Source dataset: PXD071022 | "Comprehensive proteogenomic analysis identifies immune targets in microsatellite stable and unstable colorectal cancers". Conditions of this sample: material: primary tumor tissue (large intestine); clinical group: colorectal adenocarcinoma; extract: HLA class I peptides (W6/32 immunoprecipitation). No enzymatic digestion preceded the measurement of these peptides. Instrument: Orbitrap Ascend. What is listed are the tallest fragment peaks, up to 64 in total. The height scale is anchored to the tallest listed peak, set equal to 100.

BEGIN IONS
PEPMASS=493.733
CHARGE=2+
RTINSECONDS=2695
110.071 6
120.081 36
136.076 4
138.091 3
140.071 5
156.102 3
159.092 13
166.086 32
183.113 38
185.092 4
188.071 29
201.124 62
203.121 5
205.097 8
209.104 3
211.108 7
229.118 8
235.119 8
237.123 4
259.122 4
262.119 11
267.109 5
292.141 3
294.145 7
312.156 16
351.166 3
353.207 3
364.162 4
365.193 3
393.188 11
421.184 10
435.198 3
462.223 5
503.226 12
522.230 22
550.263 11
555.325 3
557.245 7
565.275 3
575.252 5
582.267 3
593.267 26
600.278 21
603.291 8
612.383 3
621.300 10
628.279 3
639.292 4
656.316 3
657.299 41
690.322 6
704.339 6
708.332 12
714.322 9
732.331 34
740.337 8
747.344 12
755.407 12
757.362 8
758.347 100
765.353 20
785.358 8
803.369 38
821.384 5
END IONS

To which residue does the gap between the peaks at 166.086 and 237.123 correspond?
The match is alanine (A): gap 71.037, residue mass 71.037.

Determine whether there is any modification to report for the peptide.
No modification to report.

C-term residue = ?
F, phenylalanine.

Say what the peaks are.
166.086: y1 +F | 237.123: y2 +A | 503.226: y4 +HE | 600.278: y5 +P | 657.299: y6 +G | 758.347: y7 +T | 229.118: b2 +EV | 621.300: b6 | 821.384: b8 +EA | 582.267: y5-H2O | 639.292: y6-H2O | 740.337: y7-H2O | 211.108: b2-H2O | 312.156: b3-H2O | 603.291: b6-H2O | 732.331: b7-H2O | 803.369: b8-H2O | 201.124: a2 | 235.119: PH internal | 267.109: HE internal | 292.141: GPH internal | 364.162: PHE internal | 393.188: TGPH internal | 421.184: GPHE internal | 435.198: PHEA internal | 110.071: imm. H | 120.081: imm. F

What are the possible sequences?
EVTGPHEAF
Confidence: high
Other contenders: none in contention